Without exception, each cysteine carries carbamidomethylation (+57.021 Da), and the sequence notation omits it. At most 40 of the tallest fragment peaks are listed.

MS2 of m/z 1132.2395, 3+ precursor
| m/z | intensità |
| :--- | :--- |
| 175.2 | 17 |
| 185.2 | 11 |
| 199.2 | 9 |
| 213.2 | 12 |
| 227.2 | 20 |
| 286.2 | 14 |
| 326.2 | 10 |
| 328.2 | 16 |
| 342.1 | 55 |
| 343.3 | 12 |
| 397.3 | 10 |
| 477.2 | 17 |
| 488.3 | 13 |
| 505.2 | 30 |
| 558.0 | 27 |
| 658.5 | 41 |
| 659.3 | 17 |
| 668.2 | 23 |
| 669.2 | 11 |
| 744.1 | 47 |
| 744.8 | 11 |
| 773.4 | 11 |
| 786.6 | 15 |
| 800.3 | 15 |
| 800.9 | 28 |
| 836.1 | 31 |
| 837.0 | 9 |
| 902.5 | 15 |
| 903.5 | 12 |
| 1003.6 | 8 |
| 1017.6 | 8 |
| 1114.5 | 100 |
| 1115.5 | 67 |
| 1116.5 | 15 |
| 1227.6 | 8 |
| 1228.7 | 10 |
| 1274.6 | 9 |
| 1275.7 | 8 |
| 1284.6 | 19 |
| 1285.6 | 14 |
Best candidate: [Delta:H(2)C(2)]-EADYYLNEHLPDIAIVDLGLPDEDGLSLIR (probable, 90%)
PTMs: an acetaldehyde adduct on the N-terminus
Intensity explained: 77%
Measured neutral mass: 3393.697 Da
Order not fixed by the main ion series: E1-A2, L6-L10, P11-D12, I15-L18, G25-L26, S27-I29
Peak identities: 175.2 (y1) | 199.2 (a2) | 227.2 (b2) | 342.1 (b3) | 477.2 (a4) | 488.3 (y4) | 505.2 (b4) | 558.0 (y10++) | 658.5 (y6) | 659.3 (y6 isotope) | 668.2 (b5) | 669.2 (b5 isotope) | 744.1 (b12++) | 773.4 (y7) | 800.3 (b13++) | 836.1 (b14++) | 902.5 (y8) | 1003.6 (y19-H2O++) | 1017.6 (y9) | 1114.5 (y10) | 1115.5 (y10 isotope) | 1227.6 (y11) | 1274.6 (b10) | 1275.7 (b10 isotope) | 1284.6 (y12) | 1285.6 (y12 isotope)

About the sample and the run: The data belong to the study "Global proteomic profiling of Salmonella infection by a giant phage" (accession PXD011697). The sample derives from Salmonella phage SPN3US. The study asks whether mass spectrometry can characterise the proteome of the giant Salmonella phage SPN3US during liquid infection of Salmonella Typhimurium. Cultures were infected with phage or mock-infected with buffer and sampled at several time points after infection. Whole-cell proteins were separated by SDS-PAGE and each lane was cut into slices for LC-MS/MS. Cleaved with trypsin. Analysis was carried out on Orbitrap Fusion Lumos. Expect fragment mass errors of up to 0.5 m/z.